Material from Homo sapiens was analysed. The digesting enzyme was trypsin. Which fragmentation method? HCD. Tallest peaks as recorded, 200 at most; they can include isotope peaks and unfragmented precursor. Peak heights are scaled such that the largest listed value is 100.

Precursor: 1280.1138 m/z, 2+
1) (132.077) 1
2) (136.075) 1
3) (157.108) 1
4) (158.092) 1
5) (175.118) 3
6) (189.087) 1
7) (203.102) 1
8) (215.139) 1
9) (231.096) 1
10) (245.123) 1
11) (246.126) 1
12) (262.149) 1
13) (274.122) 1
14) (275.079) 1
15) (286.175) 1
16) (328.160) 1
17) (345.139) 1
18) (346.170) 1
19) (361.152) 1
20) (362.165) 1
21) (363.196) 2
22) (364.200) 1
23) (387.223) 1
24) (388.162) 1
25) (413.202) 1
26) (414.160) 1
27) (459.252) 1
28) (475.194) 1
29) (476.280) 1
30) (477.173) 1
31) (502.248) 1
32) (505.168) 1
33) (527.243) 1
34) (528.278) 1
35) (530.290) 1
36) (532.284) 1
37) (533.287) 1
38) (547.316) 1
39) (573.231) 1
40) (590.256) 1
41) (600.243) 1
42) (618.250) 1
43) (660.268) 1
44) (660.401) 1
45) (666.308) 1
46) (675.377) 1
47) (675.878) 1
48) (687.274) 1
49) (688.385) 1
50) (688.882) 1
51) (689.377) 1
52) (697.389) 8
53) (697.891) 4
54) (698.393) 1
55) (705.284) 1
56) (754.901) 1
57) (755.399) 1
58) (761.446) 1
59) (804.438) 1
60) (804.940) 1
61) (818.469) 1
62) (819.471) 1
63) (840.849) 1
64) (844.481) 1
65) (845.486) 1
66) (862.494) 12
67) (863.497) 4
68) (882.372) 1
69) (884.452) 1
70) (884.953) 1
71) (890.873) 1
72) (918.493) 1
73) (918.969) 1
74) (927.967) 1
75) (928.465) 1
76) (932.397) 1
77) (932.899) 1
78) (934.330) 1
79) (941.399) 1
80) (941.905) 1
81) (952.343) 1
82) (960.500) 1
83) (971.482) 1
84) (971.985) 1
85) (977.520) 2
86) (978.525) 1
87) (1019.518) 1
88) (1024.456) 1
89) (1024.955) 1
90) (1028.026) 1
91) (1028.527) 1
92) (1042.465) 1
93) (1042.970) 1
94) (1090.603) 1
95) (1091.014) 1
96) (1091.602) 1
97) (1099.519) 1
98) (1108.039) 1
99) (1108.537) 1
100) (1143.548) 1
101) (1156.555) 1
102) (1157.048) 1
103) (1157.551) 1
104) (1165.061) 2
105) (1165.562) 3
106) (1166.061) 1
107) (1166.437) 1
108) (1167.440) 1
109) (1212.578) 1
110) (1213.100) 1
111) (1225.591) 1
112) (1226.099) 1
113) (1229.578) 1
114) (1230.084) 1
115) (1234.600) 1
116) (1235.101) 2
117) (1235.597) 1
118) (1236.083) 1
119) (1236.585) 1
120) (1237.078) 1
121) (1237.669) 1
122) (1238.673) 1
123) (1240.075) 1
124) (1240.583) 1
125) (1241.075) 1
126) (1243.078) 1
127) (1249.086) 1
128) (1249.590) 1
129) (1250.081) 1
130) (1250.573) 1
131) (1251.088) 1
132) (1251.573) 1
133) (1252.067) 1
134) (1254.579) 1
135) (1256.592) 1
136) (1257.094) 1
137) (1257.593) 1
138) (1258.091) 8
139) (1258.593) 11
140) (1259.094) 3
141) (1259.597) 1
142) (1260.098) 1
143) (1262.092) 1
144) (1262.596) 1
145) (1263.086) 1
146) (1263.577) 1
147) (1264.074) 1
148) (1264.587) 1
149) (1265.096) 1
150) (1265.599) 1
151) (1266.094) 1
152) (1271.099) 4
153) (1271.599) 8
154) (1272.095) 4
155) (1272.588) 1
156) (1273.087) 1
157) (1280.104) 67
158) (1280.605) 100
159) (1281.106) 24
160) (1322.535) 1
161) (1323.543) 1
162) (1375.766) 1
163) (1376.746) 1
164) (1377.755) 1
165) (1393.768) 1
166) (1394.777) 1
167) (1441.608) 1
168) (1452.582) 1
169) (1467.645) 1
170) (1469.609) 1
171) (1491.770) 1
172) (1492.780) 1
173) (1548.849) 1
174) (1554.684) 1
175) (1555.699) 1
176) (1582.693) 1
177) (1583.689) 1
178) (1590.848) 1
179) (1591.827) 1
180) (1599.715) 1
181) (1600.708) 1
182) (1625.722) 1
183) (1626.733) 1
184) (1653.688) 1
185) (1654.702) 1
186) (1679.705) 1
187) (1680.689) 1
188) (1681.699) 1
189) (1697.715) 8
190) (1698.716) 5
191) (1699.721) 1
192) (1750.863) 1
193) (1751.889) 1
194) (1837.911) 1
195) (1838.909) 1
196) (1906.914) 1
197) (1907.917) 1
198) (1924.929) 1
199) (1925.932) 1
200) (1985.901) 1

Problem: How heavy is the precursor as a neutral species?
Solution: Evaluating 2 × (m/z − 1.00728) gives 2558.213 Da.

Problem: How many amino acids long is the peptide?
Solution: 22 residues long.

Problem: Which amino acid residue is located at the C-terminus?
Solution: Arginine, symbol R.

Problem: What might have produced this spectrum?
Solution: TENC(+57.02)LSSC(+57.02)VDRFIDTTLAITSR
Reliability: secure, 99%
Other candidates: none close

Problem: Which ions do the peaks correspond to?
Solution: 157.108: y1-H2O; 158.092: y1-NH3; 175.118: y1; 189.087: internal TS; 203.102: a2; 215.139: internal TL; 231.096: b2; 245.123: y2-NH3; 246.126: internal C(+57.02)L-CO; 262.149: y2; 274.122: internal C(+57.02)L; 275.079: internal NC(+57.02); 286.175: internal TLA; 345.139: b3; 346.170: y3-NH3; 361.152: internal C(+57.02)LS; 363.196: y3; 364.200: y3+i; 387.223: internal TTLA; 388.162: internal NC(+57.02)L; 459.252: y4-NH3; 475.194: internal NC(+57.02)LS; 476.280: y4; 477.173: a4; 505.168: b4; 530.290: y5-NH3; 532.284: internal DRFI; 533.287: internal DRFI+i; 547.316: y5; 590.256: a5; 600.243: b5-H2O; 618.250: b5; 660.401: y6; 687.274: b6-H2O; 688.385: y12-H2O^2; 688.882: y12-NH3^2; 697.389: y12^2; 697.891: y12^2+i; 698.393: y12^2+2i; 705.284: b6; 754.901: y13^2; 755.399: y13^2+i; 761.446: y7; 804.438: y14^2; 804.940: y14^2+i; 840.849: b14-NH3^2; 844.481: y8-H2O; 845.486: y8-H2O+i; 862.494: y8; 863.497: y8+i; 884.452: y15^2; 884.953: y15^2+i; 890.873: b15-H2O^2; 918.969: y16-H2O^2; 927.967: y16^2; 928.465: y16^2+i; 934.330: b8-H2O; 941.399: b16-H2O^2; 941.905: b16-H2O^2+i; 952.343: b8; 960.500: y9-NH3; 971.482: y17^2; 971.985: y17^2+i; 977.520: y9; 978.525: y9+i; 1019.518: y18-NH3^2; 1028.026: y18^2; 1028.527: y18^2+i; 1042.465: b18^2; 1042.970: b18^2+i; 1090.603: y10; 1091.602: y10+i; 1099.519: y19-NH3^2; 1108.039: y19^2; 1108.537: y19^2+i; 1156.555: y20-NH3^2; 1157.048: y20-NH3^2+i; 1157.551: y20-NH3^2+2i; 1165.061: y20^2; 1165.562: y20^2+i; 1166.061: y20^2+2i; 1166.437: b10; 1167.440: b10+i; 1229.578: y21^2; 1230.084: y21^2+i; 1237.669: y11; 1238.673: y11+i; 1271.099: parent-H2O^2; 1271.599: parent-NH3^2; 1272.095: parent-NH3^2+i; 1272.588: parent-NH3^2+2i; 1273.087: parent-NH3^2+3i; 1280.104: parent^2; 1280.605: parent^2+i; 1281.106: parent^2+2i; 1322.535: b11; 1323.543: b11+i; 1375.766: y12-H2O; 1376.746: y12-NH3; 1377.755: y12-NH3+i; 1393.768: y12; 1394.777: y12+i; 1441.608: a12; 1452.582: b12-NH3; 1469.609: b12; 1491.770: y13-NH3; 1492.780: y13-NH3+i; 1554.684: a13; 1555.699: a13+i; 1582.693: b13; 1583.689: b13+i; 1590.848: y14-NH3; 1679.705: b14-H2O; 1680.689: b14-NH3; 1681.699: b14-NH3+i; 1697.715: b14; 1698.716: b14+i; 1699.721: b14+2i; 1750.863: y15-NH3; 1837.911: y16-NH3; 1838.909: y16-NH3+i; 1924.929: y17-NH3; 1925.932: y17-NH3+i